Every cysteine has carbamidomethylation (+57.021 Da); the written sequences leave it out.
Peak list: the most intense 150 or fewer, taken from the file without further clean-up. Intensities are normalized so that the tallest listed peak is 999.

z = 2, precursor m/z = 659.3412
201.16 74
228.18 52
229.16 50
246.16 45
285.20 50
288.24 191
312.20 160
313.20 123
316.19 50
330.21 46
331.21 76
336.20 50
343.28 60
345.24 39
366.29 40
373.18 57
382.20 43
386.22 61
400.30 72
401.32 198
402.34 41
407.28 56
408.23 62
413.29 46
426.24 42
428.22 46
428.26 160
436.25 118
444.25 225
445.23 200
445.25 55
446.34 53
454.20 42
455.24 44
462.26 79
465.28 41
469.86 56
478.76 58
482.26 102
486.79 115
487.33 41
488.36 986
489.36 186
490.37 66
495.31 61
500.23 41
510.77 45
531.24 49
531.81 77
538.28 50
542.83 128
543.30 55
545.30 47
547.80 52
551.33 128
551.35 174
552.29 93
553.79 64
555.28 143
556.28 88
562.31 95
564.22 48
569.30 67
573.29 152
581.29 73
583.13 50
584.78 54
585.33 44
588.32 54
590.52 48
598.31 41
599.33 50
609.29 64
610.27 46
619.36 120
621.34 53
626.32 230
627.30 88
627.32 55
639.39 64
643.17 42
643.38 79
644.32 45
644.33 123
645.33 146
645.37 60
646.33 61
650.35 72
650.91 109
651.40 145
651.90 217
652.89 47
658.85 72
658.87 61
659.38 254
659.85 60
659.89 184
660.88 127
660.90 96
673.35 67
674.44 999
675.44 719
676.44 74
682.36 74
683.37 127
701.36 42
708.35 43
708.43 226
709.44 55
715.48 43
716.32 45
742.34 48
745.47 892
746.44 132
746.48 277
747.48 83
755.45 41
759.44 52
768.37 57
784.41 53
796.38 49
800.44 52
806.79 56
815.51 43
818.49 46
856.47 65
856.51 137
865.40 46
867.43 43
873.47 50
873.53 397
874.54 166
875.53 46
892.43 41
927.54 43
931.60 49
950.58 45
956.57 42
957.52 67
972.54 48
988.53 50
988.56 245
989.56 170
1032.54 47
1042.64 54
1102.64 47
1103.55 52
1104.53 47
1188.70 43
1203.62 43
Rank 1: ESLDQAWSLLR
Confidence: 99%
Chemical formula: C58H92N16O19
Theoretical neutral mass: 1316.6725 Da
Matched intensity: 38%
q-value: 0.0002
Precursor neutral mass: 1316.668 Da
Specificity: one end was not made by the enzyme
Peak annotations:
288.24: y2
312.20: b3-H2O
330.21: b3
401.32: y3
402.34: y3 iso1
445.23: b4
488.36: y4
489.36: y4 iso1
551.35: y9++
555.28: b5-H2O
573.29: b5
626.32: b6-H2O
644.33: b6
674.44: y5
745.47: y6
746.44: y6 iso1
856.51: y7-NH3
873.53: y7
874.54: y7 iso1
988.56: y8
989.56: y8 iso1
1188.70: y10

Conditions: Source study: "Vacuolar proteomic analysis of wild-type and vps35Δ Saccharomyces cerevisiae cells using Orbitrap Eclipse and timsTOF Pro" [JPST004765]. Taxon: Saccharomyces cerevisiae. Conditions of this sample: strain: BY4741; material: isolated vacuoles; genotype: wild type; time: stationary phase. Enzyme used for proteolysis: trypsin. Fragment m/z values are accurate only to about 0.5.